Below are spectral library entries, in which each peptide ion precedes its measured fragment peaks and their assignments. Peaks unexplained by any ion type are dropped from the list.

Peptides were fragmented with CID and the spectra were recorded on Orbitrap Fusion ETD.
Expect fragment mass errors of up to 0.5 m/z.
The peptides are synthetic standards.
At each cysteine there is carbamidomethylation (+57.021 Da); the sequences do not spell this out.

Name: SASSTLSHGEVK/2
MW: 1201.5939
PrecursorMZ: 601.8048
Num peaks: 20
246.13 17 b3 or y2
416.14 4 b5-H2O
432.25 11 y4
479.26 11 y9^2 or b10^2
522.93 48 y10^2
558.46 10 y11^2
569.42 22 y5
570.35 11 y5+i
592.64 100 precursor-H2O^2
656.34 26 y6
753.42 4 b8-H2O
769.43 20 y7
770.40 8 y7+i
870.45 13 y8
871.50 5 y8+i
957.41 37 y9 or b10
1044.50 8 y10
1045.46 5 y10+i
1056.46 18 b11
1057.51 7 b11+i
Chance of being right: 0.99